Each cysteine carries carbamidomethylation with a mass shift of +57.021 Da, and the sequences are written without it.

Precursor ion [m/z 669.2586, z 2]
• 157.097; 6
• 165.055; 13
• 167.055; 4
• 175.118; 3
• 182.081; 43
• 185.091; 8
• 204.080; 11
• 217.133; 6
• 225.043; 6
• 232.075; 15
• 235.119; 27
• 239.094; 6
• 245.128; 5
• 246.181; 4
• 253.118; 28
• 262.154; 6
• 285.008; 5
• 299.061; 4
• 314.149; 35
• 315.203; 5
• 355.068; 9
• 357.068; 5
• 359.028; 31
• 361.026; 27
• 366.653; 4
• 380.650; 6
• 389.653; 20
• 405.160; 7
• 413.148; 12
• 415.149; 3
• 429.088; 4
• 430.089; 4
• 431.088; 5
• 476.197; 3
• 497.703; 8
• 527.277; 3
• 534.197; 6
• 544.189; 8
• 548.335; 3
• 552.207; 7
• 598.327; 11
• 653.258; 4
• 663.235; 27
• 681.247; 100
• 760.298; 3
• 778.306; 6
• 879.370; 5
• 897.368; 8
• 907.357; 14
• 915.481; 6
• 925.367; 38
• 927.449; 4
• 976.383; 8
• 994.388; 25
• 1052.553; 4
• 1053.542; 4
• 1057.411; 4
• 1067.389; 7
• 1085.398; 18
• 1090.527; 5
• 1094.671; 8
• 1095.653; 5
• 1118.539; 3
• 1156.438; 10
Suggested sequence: HPSDDEPFCAY [0.99]
Elemental formula: C58H76N14O21S; Calculated monoisotopic mass: 1336.5030 Da; Precursor error: -0.3 ppm; Matched intensity: 61%; Protein: Elongation factor G (fusA, O66428); Species: Aquifex aeolicus; Measured neutral mass: 1336.503 Da; Stretches of unproven order: H1-P2, S3-D5
Fragment annotation:
• 157.097; 6 <PS-CO internal>
• 165.055; 13 <?>
• 167.055; 4 <?>
• 175.118; 3 <?>
• 182.081; 43 <y(1)>
• 185.091; 8 <PS internal>
• 204.080; 11 <CA-CO internal>
• 217.133; 6 <PF-CO internal>
• 225.043; 6 <?>
• 232.075; 15 <CA internal>
• 235.119; 27 <b(2)>
• 239.094; 6 <?>
• 245.128; 5 <PF internal>
• 246.181; 4 <?>
• 253.118; 28 <y(2)>
• 262.154; 6 <?>
• 285.008; 5 <?>
• 299.061; 4 <?>
• 314.149; 35 <?>
• 315.203; 5 <?>
• 355.068; 9 <?>
• 357.068; 5 <?>
• 359.028; 31 <?>
• 361.026; 27 <?>
• 366.653; 4 <?>
• 380.650; 6 <b(7)-H2O²⁺>
• 389.653; 20 <b(7)²⁺>
• 405.160; 7 <PFC internal>
• 413.148; 12 <y(3)>
• 415.149; 3 <PSDD internal>
• 429.088; 4 <?>
• 430.089; 4 <?>
• 431.088; 5 <?>
• 476.197; 3 <PFCA internal>
• 497.703; 8 <?>
• 527.277; 3 <?>
• 534.197; 6 <b(5)-H2O>
• 544.189; 8 <PSDDE internal>
• 548.335; 3 <?>
• 552.207; 7 <b(5)>
• 598.327; 11 <?>
• 653.258; 4 <?>
• 663.235; 27 <b(6)-H2O>
• 681.247; 100 <b(6)>
• 760.298; 3 <?>
• 778.306; 6 <b(7)>
• 879.370; 5 <?>
• 897.368; 8 <a(8)>
• 907.357; 14 <b(8)-H2O>
• 915.481; 6 <?>
• 925.367; 38 <b(8)>
• 927.449; 4 <?>
• 976.383; 8 <?>
• 994.388; 25 <?>
• 1052.553; 4 <?>
• 1053.542; 4 <?>
• 1057.411; 4 <?>
• 1067.389; 7 <b(9)-H2O>
• 1085.398; 18 <b(9)>
• 1090.527; 5 <?>
• 1094.671; 8 <?>
• 1095.653; 5 <?>
• 1118.539; 3 <?>
• 1156.438; 10 <b(10)>

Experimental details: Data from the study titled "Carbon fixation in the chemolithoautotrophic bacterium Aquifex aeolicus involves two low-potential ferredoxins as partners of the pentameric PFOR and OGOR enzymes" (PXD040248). The specimen is from Aquifex aeolicus. The digestion used trypsin. Note that the data were acquired on Q Exactive with HCD fragmentation.